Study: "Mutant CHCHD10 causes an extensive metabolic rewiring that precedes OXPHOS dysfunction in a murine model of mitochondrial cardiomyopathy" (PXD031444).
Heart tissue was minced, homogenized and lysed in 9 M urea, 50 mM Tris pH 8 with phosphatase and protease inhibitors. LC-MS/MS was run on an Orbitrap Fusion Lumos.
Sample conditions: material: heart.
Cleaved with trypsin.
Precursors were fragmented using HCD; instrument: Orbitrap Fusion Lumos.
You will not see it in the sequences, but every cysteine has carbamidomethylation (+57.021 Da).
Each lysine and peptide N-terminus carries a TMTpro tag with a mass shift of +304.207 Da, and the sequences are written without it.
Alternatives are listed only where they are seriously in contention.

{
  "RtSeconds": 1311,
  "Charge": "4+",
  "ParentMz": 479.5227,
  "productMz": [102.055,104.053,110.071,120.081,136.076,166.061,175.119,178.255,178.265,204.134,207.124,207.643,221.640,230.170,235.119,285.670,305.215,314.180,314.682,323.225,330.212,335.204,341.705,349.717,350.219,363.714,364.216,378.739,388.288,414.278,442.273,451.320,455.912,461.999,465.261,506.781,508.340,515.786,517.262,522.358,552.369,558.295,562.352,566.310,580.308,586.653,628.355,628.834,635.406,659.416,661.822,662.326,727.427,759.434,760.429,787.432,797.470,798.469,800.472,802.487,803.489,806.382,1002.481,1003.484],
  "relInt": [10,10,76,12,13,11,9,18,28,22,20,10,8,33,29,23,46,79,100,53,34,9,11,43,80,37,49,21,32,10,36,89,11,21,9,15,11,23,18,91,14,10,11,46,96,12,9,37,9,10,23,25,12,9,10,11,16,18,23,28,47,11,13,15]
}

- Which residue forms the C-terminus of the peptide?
  That is lysine (K).

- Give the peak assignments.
  451.320 = y(1) +K, 522.358 = y(2) +A, 659.416 = y(3) +H, 330.212 = y(3)++, 378.739 = y(4)++ +P, 465.261 = b(5)++, 515.786 = b(6)++ +T, 580.308 = b(7)++ +E, 628.834 = b(8)++ +P, 506.781 = b(6)-H2O++, 102.055 = imm E, 110.071 = imm H, 136.076 = imm Y, 305.215 = intact tag

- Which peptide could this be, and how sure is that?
  #1 YRAYATEPHAK 99%

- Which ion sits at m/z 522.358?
  The peak at m/z 522.358 is the ion y(2), which here means the last 2 residues (AK), charge 1+.

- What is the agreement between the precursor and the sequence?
  Theoretical m/z 479.5225; mass error +0.4 ppm.

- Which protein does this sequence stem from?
  Troponin I, cardiac muscle (Tnni3, P48787), residues 27 to 37.

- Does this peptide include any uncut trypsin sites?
  Cleavage did not occur after R2; the total is 1.